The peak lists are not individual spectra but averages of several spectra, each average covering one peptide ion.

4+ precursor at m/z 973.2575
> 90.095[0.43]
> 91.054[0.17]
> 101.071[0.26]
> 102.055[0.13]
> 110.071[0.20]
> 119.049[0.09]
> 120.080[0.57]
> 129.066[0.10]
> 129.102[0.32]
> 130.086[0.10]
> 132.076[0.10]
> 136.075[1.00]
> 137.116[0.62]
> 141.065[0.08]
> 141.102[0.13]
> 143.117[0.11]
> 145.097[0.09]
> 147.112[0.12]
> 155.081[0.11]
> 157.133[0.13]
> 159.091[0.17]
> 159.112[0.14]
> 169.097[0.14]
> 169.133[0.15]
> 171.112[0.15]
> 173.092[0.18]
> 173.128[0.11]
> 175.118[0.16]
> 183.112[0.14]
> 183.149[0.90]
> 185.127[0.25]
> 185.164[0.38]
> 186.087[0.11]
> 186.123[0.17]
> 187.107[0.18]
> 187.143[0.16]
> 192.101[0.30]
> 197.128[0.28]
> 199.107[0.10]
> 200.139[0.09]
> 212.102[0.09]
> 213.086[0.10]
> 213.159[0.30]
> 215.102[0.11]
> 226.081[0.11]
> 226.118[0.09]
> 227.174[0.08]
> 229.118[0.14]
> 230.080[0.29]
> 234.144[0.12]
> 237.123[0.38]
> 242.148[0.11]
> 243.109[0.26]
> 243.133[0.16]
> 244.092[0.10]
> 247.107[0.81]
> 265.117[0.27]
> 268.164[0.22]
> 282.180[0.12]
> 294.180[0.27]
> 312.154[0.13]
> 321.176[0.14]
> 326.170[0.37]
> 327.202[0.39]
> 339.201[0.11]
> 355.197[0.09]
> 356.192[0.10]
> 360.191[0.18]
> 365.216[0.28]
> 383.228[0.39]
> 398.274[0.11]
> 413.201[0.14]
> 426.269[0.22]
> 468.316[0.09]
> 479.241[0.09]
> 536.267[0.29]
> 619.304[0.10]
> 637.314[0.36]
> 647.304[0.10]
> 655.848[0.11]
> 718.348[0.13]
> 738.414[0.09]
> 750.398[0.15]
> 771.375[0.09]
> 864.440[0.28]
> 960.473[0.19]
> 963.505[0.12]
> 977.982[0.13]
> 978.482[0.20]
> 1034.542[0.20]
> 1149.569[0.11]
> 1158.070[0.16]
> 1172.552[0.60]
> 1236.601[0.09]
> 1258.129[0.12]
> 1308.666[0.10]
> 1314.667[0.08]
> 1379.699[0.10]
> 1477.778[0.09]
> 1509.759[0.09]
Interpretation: YTLPLTAINQFLTVGGEWRHDKLSDAVNLTGGTSSK, 0.90
Explained intensity: 41%
Bond coverage: 17 of 35
From protein: Colicin I receptor (cirA, P17315)
Residues: 321-356
Protein's organism: Escherichia coli
Fragment matches:
| m/z | ion |
|---|---|
| 147.112 | y1 |
| 234.144 | y2 |
| 321.176 | y3 |
| 479.241 | y5 |
| 536.267 | y6 |
| 637.314 | y7 |
| 750.398 | y8 |
| 864.440 | y9 |
| 963.505 | y10 |
| 1034.542 | y11 |
| 1149.569 | y12 |
| 1236.601 | y13 |
| 1477.778 | y15 |
| 1158.070 | y22^2 |
| 1258.129 | y24^2 |
| 1314.667 | y25^2 |
| 265.117 | b2 |
| 129.102 | y1-18 |
| 130.086 | y1-17 |
| 619.304 | y7-18 |
| 1379.699 | y26-17^2 |
| 247.107 | b2-18 |
| 360.191 | b3-18 |
| 237.123 | a2 |
| 226.081 | int GGE-18 |
| 244.092 | int GGE |
| 327.202 | int VNL |
| 356.192 | int INQ |
| 383.228 | int PLTA |
| 101.071 | imm Q |
| 102.055 | imm E |
| 110.071 | imm H |
| 120.080 | imm F |
| 136.075 | imm Y |
| 159.091 | imm W |

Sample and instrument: The origin of the sample is Escherichia coli. Fragmentation type: HCD.